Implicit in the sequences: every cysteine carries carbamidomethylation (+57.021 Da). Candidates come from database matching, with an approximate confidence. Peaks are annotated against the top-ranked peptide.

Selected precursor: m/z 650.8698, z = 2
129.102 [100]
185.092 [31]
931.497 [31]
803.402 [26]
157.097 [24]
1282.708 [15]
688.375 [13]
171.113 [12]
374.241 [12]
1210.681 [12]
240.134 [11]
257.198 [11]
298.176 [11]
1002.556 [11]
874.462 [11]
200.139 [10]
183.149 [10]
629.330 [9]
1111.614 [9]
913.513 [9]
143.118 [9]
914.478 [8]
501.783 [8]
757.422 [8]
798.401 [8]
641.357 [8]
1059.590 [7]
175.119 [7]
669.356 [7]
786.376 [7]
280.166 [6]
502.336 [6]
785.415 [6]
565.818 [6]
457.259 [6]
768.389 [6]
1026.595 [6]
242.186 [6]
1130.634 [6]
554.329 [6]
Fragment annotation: 688.375 (y6), 803.402 (y7 +D), 931.497 (y8 +K), 1059.590 (y9 +K), 1130.634 (y10 +A), 565.818 (y10++), 171.113 (b2 +GI), 786.376 (y7-NH3), 914.478 (y8-NH3), 143.118 (a2)
Ranked matches: {"GIAKKDTIARNN": "strong"}
Elemental formula: C54H97N19O18
Share of listed intensity explained: 24%
Protein: RRM domain-containing protein (nifk-1, Q22135)
Observed mass: 1299.725 Da
Termini: one end was not made by the enzyme

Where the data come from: The sample was taken from Caenorhabditis elegans. The sample: strain: syp-4::ha(ie29); gfp::cosa-1(meIs8); genotype: HA-tagged SYP-4, GFP-tagged COSA-1; material: meiotic nuclei from germline; time: young adult (48 hours after L1); medium: peptone-enriched nematode growth medium with E. coli OP50; treatment: bait: anti-HA antibody (SYP-4::HA); extract: anti-HA immunoprecipitation, in-gel digestion. The protease here was chymotrypsin.